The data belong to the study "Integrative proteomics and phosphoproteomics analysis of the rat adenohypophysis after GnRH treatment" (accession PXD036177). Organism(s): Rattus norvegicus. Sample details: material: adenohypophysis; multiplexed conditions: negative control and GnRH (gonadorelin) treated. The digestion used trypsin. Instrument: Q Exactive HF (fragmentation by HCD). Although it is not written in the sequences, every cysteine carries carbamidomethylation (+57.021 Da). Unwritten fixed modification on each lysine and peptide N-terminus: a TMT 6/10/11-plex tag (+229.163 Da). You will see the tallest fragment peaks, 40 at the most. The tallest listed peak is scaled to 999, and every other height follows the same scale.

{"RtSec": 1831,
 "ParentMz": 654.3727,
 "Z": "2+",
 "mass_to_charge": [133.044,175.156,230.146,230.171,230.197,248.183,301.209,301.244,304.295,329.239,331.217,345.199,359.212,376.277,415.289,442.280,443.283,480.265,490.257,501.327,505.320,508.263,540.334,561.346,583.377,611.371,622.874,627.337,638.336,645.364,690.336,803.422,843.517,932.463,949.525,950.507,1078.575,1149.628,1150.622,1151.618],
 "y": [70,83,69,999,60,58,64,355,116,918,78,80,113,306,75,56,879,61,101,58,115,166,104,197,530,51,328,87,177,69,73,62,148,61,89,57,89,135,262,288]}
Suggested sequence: EMAELEK (probable, 90%)
PTMs: only the fixed ones | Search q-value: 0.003 | Protein: COMM domain-containing protein 5 (Commd5, Q9ERR2) | Protein positions: 210-216 | Residues whose order the peaks leave open: A3-E4
Peak identities: 230.171 [tag ion]; 376.277 [y1]; 505.320 [y2]; 359.212 [b1]; 490.257 [b2]; 949.525 [y6]; 331.217 [a1]; 690.336 [b4]; 645.364 [p-H2O++]; 803.422 [b5]; 932.463 [b6]